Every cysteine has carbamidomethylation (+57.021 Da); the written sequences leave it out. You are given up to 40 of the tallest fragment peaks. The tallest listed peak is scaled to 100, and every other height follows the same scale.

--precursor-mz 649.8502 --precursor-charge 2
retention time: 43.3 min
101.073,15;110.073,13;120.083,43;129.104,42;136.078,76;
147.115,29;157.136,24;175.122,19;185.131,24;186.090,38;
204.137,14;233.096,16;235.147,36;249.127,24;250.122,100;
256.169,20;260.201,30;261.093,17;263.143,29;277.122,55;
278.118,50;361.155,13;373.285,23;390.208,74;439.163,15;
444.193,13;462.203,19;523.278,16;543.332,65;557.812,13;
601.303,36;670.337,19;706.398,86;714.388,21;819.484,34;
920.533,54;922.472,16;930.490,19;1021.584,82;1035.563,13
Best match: NYTTIYPIASR, 0.99
PTMs: none
Matched intensity: 49%
Measured neutral mass: 1297.686 Da
Order not fixed by the main ion series: N1-Y2, P7-S10
What each peak is: y1 = 175.122, y5 = 543.332, y6 = 706.398, y7 = 819.484, y8 = 920.533, y9 = 1021.584, b2 = 278.118, b2-NH3 = 261.093, b3-H2O = 361.155, b4-H2O = 462.203, a2 = 250.122, int. IA-CO = 157.136, int. IA = 185.131, immonium Y = 136.078

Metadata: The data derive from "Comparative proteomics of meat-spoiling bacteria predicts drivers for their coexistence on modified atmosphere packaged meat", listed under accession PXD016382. Sample conditions: material: bacterial cells; medium: meat simulation medium; time: exponential growth phase. Protein cleavage by trypsin. Acquired on Q Exactive HF-X with HCD.